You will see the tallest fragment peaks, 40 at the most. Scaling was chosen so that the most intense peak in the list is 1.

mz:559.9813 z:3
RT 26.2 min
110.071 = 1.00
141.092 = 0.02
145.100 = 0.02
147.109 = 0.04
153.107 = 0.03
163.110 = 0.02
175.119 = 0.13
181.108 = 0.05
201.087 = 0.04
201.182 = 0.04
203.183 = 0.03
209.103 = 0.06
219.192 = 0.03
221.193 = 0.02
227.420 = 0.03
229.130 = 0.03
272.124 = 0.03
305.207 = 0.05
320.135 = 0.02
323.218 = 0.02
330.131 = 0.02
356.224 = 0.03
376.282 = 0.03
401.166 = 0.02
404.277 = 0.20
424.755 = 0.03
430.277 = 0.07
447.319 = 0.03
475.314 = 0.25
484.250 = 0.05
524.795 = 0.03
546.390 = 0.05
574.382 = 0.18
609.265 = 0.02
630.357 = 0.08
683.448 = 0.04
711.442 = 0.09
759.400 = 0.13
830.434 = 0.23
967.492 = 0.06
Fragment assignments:
110.071 → H immonium
475.314 → b2
830.434 → y8
404.277 → b1
574.382 → b3
759.400 → y7
175.119 → y1
711.442 → b4
630.357 → y6
430.277 → y4
967.492 → y9
209.103 → int(HA)
181.108 → int(HA-CO)
546.390 → a3
484.250 → y9^2
683.448 → a4
201.087 → int(AE)
424.755 → b5^2
272.124 → int(AEA)
376.282 → a1
229.130 → y2-NH3
524.795 → b7^2
447.319 → a2
356.224 → b4^2
330.131 → int(EAE)
401.166 → int(AEAE)
Best candidate: (itraq8)-VAVHHAEAEALAR 99%
Mods: an iTRAQ 8-plex tag on the N-terminus
Formula: C66[13C]7H120N23[15N]O21
Calculated monoisotopic mass: 1676.9265 Da
Precursor error: -2.6 ppm
Cleavages seen: 9 of 12
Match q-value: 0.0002
Observed mass: 1676.922 Da

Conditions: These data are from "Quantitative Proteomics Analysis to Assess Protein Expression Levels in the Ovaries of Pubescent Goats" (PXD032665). The sample was obtained from Capra hircus. The study compares ovarian protein abundance between prepubertal and pubertal goats of an indigenous breed to find proteins linked to puberty onset. Left ovaries from three prepubertal and three pubertal goats were labelled with iTRAQ, pooled and analysed together by LC-MS/MS. Experimental condition: strain: Anhui white goat; material: ovary; itraq mix: prepubertal and pubertal ovaries. Enzyme used for proteolysis: trypsin. Instrument of acquisition: Q Exactive HF.